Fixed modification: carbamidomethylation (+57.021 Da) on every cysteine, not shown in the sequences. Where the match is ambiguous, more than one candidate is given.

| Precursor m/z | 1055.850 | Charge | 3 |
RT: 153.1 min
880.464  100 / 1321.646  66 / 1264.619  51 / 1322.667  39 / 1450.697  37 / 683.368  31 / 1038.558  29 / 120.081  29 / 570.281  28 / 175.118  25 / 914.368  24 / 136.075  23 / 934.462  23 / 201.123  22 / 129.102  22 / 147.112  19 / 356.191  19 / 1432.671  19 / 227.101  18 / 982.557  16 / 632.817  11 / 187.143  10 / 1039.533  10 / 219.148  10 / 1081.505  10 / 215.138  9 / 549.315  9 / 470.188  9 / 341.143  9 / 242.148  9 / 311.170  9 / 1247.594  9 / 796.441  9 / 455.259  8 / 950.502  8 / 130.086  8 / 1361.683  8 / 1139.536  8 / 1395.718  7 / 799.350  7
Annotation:
  175.118 y1 +R
  549.315 y5
  880.464 y8 +PYA
  1264.619 y12
  632.817 y12^2
  1321.646 y13 +G
  1450.697 y14 +E
  1247.594 y12-17
  1432.671 y14-18
  219.148 a2
  187.143 internal LT-28
  201.123 internal VT
  215.138 internal LT
  227.101 internal PE
  242.148 internal LQ
  341.143 internal PNE
  470.188 internal PNEE
  120.081 imm F
  136.075 imm Y
Top hit: VFPNEEDLTDLQVTIEGPEGTPYAGGLFR via the M+1 peak
Assignment confidence: possible, 60%

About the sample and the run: Taxonomy: Homo sapiens. Conditions of this sample: run type: fraction series; strain: HEK293; material: cells; dose: 1 mg peptide; fraction: 01. The protease here was trypsin. How were the ions fragmented? By HCD.